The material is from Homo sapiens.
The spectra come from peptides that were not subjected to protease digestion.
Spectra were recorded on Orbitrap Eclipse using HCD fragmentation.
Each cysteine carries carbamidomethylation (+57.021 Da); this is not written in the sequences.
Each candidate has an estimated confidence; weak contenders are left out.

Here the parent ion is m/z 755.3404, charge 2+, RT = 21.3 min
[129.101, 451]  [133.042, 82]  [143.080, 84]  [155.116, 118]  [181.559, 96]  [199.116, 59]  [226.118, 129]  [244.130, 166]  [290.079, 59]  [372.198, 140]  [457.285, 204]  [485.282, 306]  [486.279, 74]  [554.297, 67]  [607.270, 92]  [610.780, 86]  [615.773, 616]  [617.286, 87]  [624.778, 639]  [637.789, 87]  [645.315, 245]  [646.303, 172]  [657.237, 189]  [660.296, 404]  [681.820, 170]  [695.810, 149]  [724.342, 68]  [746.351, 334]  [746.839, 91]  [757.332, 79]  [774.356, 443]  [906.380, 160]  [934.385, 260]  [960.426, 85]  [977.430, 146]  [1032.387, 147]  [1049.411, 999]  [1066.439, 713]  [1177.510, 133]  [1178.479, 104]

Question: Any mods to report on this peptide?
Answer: No, there is none to report.

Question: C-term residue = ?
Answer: Threonine, i.e. T.

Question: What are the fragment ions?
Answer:
372.20  b3 +RSQ
485.28  b4 +L
645.32  b5 +C
774.36  b6 +E
934.39  b7 +C
1049.41  b8 +D
1177.51  b9 +K
624.78  b10++ +A
660.30  b11++ +A
695.81  b12++ +A
244.13  y3-H2O
757.33  b6-NH3
1032.39  b8-NH3
615.77  b10-H2O++
457.29  a4
746.84  precursor-NH3++
143.08  int. AA
290.08  int. CE
133.04  imm C(cam)

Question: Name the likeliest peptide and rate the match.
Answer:
1. RSQLCECDKAAAT	99%

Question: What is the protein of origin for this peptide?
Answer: Phospholipase A2, membrane associated (PLA2G2A, P14555), residues 104 to 116.

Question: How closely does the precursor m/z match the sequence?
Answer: The m/z calculates to 755.3429, so the error is -3.3 ppm.

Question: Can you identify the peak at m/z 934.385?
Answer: For m/z 934.385, the assignment is b7: the first 7 residues (RSQLCEC), charge 1+.

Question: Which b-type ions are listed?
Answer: b3, b4, b5, b6, b7, b8, b9, b10, b11 and b12.